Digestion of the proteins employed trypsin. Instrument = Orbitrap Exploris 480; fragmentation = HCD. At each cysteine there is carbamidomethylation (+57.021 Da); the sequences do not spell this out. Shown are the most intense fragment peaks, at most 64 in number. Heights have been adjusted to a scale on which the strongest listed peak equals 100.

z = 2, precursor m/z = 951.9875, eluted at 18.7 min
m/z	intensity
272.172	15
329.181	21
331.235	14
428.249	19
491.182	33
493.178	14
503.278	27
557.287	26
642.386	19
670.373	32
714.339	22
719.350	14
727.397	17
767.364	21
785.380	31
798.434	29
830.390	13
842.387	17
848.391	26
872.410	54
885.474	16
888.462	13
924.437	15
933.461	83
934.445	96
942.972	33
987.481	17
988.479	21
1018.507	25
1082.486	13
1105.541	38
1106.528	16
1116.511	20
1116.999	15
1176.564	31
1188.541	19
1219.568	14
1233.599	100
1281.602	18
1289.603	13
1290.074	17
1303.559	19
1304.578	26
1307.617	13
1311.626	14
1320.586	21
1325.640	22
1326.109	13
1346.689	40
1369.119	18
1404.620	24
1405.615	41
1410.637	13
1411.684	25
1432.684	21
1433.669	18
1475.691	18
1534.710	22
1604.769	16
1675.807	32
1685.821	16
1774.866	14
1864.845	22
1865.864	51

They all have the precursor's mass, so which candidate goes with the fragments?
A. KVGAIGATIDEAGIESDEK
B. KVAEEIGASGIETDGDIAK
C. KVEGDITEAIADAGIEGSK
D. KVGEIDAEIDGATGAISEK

Answer: B (KVAEEIGASGIETDGDIAK). Matched b and y ions by option: 3 for A, 19 for B, 2 for C and 2 for D.

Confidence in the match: almost certain
Identified fragments:
329.181,int(IGAS)
331.235,y3
428.249,b4
503.278,y5
557.287,b5
670.373,b6
719.350,y7
727.397,b7
798.434,b8
830.390,y8-H2O
848.391,y8
885.474,b9
942.972,prec-H2O²⁺
1018.507,y10
1105.541,y11
1176.564,y12
1233.599,y13
1346.689,y14
1604.769,y16
1675.807,y17
1685.821,b17
1774.866,y18